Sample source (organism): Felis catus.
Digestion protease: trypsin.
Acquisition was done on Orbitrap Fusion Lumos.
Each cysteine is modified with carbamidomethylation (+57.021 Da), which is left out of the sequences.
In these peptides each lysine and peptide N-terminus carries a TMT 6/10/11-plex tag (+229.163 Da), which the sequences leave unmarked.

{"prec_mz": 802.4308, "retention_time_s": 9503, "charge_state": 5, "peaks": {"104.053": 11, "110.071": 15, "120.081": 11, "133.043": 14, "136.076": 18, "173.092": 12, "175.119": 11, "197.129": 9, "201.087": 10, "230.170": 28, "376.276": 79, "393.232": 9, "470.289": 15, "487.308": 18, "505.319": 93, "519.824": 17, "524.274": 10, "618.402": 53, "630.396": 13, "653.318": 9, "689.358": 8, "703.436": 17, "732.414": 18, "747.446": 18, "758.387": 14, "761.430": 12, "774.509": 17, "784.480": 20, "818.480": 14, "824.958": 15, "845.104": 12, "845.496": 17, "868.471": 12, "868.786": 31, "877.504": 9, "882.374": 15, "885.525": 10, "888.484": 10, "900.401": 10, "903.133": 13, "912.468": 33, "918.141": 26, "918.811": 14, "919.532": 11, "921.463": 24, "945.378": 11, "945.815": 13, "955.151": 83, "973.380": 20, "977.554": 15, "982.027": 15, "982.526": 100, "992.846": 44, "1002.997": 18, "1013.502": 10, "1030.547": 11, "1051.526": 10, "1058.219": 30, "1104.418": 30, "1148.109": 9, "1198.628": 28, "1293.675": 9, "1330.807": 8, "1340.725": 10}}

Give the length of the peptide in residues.
29 amino acid residues.

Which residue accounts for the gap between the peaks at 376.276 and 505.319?
Gap: 129.043 | Match: glutamate (E) | Residue mass: 129.043

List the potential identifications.
YLPELMAEKDSLDPSFTHAMQLLTAEIEK (0.99)

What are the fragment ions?
104.053: Imm-M
110.071: Imm-H
120.081: Imm-F
136.076: Imm-Y
173.092: internal-TA
201.087: internal-AE
230.170: tag ion
376.276: y1
393.232: b1
487.308: y2-H2O
505.319: y2
618.402: y3
732.414: b4
747.446: y4
818.480: y5
824.958: b10(2+)
845.104: b18(3+)
845.496: b5
868.471: b11(2+)
868.786: b19(3+)
912.468: b20(3+)
919.532: y6
955.151: b21(3+)
982.526: b13(2+)
992.846: b22(3+)
1030.547: b23(3+)
1148.109: b16(2+)
1198.628: b17(2+)
1293.675: b19-H2O(2+)

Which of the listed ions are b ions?
b1, b4, b5, b10, b11, b13, b16, b17, b18, b19, b20, b21, b22 and b23.

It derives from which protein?
K Homology domain-containing protein (KHDRBS1, A0ABI8AL60), residues 103 to 131.